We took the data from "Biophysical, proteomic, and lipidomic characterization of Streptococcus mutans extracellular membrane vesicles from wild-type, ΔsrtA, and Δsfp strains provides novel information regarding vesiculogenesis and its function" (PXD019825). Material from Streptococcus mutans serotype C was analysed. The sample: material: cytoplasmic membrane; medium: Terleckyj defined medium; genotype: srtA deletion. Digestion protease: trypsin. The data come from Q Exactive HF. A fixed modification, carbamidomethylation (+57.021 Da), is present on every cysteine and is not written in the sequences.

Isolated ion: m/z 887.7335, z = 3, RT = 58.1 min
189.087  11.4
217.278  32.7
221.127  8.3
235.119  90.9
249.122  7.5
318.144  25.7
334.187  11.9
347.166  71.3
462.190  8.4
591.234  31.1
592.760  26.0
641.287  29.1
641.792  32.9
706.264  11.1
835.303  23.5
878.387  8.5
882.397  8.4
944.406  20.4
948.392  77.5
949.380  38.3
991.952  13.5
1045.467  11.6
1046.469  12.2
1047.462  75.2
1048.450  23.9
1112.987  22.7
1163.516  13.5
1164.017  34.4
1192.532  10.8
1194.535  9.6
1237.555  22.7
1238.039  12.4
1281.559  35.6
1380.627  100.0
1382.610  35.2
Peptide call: STFTGADNIAMRDPHVIEDEN(+0.98)GDR
Confidence: 98%
Chemical formula: C109H169N33O43S
Calculated mass: 2660.1773 Da
From protein: Levansucrase (ftf, P11701)
Residues: 388-411
Species: Streptococcus mutans
Order not fixed by the main ion series: S1-T2, G5-D13, G22-R24
Annotation:
1380.63 → b(13)
235.12 → int PH
948.39 → y(8)
1047.46 → y(9)
347.17 → y(3)
1281.56 → y(11)
1164.02 → y(21)(2+) 13C
641.79 → y(11)(2+) 13C
591.23 → y(5)
641.29 → y(11)(2+)
592.76 → y(10)(2+)
318.14 → b(3)-18
835.30 → y(7)
1112.99 → y(20)(2+)
1163.52 → y(21)(2+)
334.19 → int PHV
189.09 → b(2)
706.26 → y(6)
462.19 → y(4)
221.13 → int TF-28
249.12 → int TF